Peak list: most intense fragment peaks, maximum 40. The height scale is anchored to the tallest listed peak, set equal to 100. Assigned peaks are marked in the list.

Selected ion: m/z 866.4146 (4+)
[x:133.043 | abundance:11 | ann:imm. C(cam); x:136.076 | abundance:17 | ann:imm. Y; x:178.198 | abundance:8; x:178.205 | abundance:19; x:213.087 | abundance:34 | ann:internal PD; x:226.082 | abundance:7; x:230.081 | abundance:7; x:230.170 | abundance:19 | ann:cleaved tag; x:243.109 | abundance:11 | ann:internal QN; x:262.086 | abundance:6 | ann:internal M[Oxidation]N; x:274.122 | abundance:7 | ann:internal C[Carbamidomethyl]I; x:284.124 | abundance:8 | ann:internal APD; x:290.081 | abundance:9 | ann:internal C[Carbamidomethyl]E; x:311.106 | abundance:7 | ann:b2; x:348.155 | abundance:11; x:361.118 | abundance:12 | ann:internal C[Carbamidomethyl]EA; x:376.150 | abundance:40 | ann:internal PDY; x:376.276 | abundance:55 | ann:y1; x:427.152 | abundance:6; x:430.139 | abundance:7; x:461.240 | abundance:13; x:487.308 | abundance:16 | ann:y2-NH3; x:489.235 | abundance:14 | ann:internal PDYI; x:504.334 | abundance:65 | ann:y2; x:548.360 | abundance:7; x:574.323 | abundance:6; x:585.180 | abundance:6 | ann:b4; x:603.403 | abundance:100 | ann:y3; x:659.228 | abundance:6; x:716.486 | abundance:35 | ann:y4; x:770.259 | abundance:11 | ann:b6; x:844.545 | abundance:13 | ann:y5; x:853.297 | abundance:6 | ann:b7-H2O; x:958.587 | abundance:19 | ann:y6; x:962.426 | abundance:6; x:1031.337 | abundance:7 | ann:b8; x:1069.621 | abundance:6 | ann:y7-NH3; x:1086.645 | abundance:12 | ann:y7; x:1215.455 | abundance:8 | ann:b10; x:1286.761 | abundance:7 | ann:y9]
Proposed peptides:
1. YM[Oxidation]NC[Carbamidomethyl]GQTC[Carbamidomethyl]IAPDYILC[Carbamidomethyl]EASLQNQIVQK[TMT6plex] (confidence 0.99)
Monoisotopic mass: 3461.6291 Da; Precursor mass error: +0.1 ppm; Intensity explained: 85%; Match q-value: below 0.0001; Measured neutral mass: 3461.629 Da; Residues the ladder does not order: Y1-M2, N3-C4, G5-Q6, T7-C8, I9-A10, P11-A18, S19-L20

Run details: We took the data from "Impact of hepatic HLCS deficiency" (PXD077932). The biological source of the sample is Mus musculus. Liver lysed in 8 M urea/TEAB, digested with LysC and trypsin, TMT 10-plex labelled, basic pH reverse-phase fractionation into 24 fractions, each run 2 h on Easy nLC 1200 with Orbitrap Fusion Lumos, HCD MS2. The sample: run type: fraction series; material: liver; genotype: Hlcs floxed; time: 24 h fasted; tmt mix: eGFP-injected control and iCre-injected Hlcs liver knockout; fraction: 13. The peptides result from digestion with trypsin. Fragmentation was carried out by HCD, with Orbitrap Fusion Lumos as the instrument.